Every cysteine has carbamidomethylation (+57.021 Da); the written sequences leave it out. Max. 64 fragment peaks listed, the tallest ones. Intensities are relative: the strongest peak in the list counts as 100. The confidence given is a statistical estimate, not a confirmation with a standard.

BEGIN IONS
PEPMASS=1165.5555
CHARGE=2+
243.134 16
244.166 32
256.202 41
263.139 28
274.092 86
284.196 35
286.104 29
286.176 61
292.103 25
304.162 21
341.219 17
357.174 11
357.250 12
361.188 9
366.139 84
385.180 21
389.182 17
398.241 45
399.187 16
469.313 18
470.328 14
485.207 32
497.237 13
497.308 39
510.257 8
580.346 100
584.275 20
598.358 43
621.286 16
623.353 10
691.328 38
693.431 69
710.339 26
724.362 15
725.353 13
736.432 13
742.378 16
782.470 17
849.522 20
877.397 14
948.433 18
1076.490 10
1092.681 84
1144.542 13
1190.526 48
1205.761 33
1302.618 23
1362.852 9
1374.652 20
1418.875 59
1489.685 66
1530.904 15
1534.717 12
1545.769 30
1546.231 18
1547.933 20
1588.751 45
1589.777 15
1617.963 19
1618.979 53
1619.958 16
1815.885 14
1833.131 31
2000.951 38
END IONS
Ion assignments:
  691.328 y(5)
  877.397 y(7)
  948.433 y(8)
  1076.490 y(9)
  1190.526 y(10)
  1374.652 y(12)
  1489.685 y(13)
  1588.751 y(14)
  1815.885 y(16)
  2000.951 y(18)
  742.378 b(7)
  497.237 b(5)-18
  724.362 b(7)-18
  725.353 b(7)-17
Call: ESLNANIVDAINQAADCWGIR (90%)
Molecular formula: C98H156N30O34S | Explained intensity: 20%

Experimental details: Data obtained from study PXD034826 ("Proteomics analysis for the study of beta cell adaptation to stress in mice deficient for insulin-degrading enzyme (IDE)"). organism=Mus musculus. Conditions of this sample: strain: NOD; material: pancreatic islets. The digesting enzyme was trypsin. MS/MS acquired on timsTOF. Processing: isotope clusters collapsed and converted to charge 1; other peaks left as measured.